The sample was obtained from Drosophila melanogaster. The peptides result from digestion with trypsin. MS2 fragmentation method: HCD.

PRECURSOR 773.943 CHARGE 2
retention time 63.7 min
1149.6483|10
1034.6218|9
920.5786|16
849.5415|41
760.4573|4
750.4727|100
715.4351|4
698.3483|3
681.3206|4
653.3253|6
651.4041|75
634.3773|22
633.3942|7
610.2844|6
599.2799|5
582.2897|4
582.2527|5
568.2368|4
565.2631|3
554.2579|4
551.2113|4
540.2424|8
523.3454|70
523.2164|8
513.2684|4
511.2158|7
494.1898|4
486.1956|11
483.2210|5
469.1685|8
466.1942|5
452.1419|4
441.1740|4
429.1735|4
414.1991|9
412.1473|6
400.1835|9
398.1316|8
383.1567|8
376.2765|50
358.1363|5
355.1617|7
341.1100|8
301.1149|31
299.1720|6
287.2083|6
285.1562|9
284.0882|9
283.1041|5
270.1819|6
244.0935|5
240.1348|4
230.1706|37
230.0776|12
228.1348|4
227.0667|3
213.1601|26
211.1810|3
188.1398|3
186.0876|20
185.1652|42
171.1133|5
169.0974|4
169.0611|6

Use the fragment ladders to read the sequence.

The precursor, m/z 773.943 with charge state 2+, has neutral mass 1545.871 Da.

Starting from water plus a proton (19.018), the y series reads from the C-terminus:
y1 376.2765: +357.2587 = K(+229.16)
y2 523.3454: +147.0689 = F
y3 651.4041: +128.0587 = Q
y4 750.4727: +99.0686 = V
y5 849.5415: +99.0688 = V
y6 920.5786: +71.0371 = A
y7 1034.6218: +114.0432 = N
y8 1149.6483: +115.0265 = D
How far from the last y ion to MH+? 397.23 = an unread stretch

b series, reading in from the N-terminus, initial value a proton (1.007):
b2 213.1601: +212.1528 = a gap that fits L/I + V (order open)
b3 270.1819: +57.0218 = G
b5 513.2684: +243.0865 = a gap that fits D + Q, or E + N, or G + W (order open)
b7 698.3483: +185.0799 = a gap that fits A + N, or G + Q (order open)

The complement of y 1149.6483 lies 128.06 from b 270.1819: Q

Combined: {212.1528}GQDNAVVQFK[TMT6plex]. These steps give only the mass of each gap.

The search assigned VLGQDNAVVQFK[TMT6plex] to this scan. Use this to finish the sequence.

Gap 212.1528 -> VL (212.152)
Total: 1545.872 Da calculated, 1545.871 Da from the precursor.

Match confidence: 99%
Interpreted peaks:
- int LG, 171.11
- a_2, 185.17
- int GQ, 186.09
- b_2, 213.16
- int VQ, 228.13
- int DN, 230.08
- whole tag, 230.17
- int QD, 244.09
- b_3, 270.18
- int NAV, 285.16
- int LGQ, 299.17
- int GQD, 301.11
- int QDN, 358.14
- y_1, 376.28
- int DNAV, 400.18
- int LGQD, 414.20
- int QDNA, 429.17
- b_5, 513.27
- y_2, 523.35
- b_6-NH3, 610.28
- y_3-H2O, 633.39
- y_3-NH3, 634.38
- y_3, 651.40
- b_7-NH3, 681.32
- b_7, 698.35
- y_4, 750.47
- y_5, 849.54
- y_6, 920.58
- y_7, 1034.62
- y_8, 1149.65